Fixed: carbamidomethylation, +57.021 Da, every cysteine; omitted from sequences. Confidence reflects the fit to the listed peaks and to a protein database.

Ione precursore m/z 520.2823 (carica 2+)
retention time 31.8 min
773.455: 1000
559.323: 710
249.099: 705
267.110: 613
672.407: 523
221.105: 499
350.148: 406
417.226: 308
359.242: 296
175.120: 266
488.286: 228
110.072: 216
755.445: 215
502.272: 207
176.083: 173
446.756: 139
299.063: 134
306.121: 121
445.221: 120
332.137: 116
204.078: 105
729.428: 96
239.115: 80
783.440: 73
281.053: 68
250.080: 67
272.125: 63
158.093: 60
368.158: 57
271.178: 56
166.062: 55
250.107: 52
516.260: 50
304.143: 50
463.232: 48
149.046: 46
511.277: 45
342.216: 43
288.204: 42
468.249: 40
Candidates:
1. EHTLAEALR (0.99)
Chemical formula: C44H74N14O15
Calculated mass: 1038.5458 Da
Error: +4.1 ppm
Explained intensity: 71%
Bonds covered: 7 of 8
Taxon: Homo sapiens
Neutral mass: 1038.550 Da
Order taken from the database: E1-H2
Ions assigned:
- 110.072: immonium H
- 158.093: y1-NH3
- 175.120: y1
- 239.115: a2
- 249.099: b2-H2O
- 267.110: b2
- 271.178: y2-NH3
- 272.125: internal AEA
- 288.204: y2
- 342.216: y3-NH3
- 350.148: b3-H2O
- 359.242: y3
- 368.158: b3
- 446.756: y8-H2O++
- 463.232: b4-H2O
- 488.286: y4
- 511.277: precursor-H2O++
- 559.323: y5
- 672.407: y6
- 755.445: y7-H2O
- 773.455: y7

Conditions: The origin of the sample is Homo sapiens. Proteins were subjected to digestion with trypsin. The fragmentation method was HCD.